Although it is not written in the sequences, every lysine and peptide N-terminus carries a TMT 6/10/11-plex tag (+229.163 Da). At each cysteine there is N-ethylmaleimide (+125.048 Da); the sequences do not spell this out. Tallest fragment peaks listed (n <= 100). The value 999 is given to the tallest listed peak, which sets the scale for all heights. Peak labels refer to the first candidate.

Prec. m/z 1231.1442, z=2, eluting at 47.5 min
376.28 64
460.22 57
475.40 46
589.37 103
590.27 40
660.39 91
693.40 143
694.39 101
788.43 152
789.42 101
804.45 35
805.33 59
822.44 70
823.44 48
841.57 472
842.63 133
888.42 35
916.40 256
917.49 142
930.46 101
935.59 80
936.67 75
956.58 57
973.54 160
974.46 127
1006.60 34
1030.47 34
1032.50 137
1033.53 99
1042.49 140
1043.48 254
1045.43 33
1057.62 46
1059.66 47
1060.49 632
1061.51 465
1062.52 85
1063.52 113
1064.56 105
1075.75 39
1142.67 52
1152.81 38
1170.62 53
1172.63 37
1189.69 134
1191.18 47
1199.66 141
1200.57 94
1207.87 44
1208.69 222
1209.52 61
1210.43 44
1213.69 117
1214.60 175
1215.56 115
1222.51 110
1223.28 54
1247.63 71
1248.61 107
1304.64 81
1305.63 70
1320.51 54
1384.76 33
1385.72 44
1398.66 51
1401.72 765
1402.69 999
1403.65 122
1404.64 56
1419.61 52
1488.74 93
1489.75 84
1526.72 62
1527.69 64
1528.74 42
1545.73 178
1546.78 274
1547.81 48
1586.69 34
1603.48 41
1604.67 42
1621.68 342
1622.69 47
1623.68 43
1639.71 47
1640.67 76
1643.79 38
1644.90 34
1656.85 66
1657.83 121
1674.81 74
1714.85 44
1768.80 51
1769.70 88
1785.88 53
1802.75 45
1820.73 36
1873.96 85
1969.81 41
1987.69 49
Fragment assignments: y(1) +K (376.28); y(2) +V (475.40); y(4) +SM (693.40); y(5) +E (822.44); y(6) +L (935.59); y(7) +A (1006.60); y(8) +G (1063.52); y(10) +PS (1247.63); y(11) +G (1304.64); y(12) +P (1401.72); y(13) +S (1488.74); y(14) +G (1545.73); b(2) +TE (460.22); b(4) +EA (660.39); b(5) +Q (788.43); b(6) +Q (916.40); b(7) +G (973.54); b(8) +S (1060.49); b(10) +PG (1214.60); b(12) +PS (1398.66); b(14) +GA (1526.72); b(15) +L (1639.71); b(16) +E (1768.80); y(5)-H2O (804.45); y(5)-NH3 (805.33); y(12)-NH3 (1384.76); y(14)-H2O (1527.69); y(15)-NH3 (1656.85); b(7)-NH3 (956.58); b(8)-H2O (1042.49); b(8)-NH3 (1043.48); b(15)-H2O (1621.68); b(18)-NH3 (1969.81); a(6) (888.42); a(8) (1032.50); b(3) or y(3)-NH3 (589.37); y(5) isotope (823.44); b(7) isotope (974.46); b(8) isotope (1061.51); b(10) isotope (1215.56); y(11) isotope (1305.63); y(13) isotope (1489.75)
Call: TEEAQQGSPGPSGALESMVK
Confidence: confident
Competing matches: none
Mods: only the fixed ones | Calculated monoisotopic mass: 2460.2572 Da | Mass error: +6.8 ppm | Intensity explained: 50% | Bonds covered: 15 of 19 | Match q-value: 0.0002 | Residues the ladder does not order: T1-E2, E3-A4, P11-S12, S17-M18

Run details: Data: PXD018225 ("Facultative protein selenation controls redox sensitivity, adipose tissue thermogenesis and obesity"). The sample is from Mus musculus. Proteolytic enzyme: trypsin. Spectra from LTQ Orbitrap Velos, fragmentation method CID. Low-resolution MS/MS; allow 0.5 m/z on fragment masses.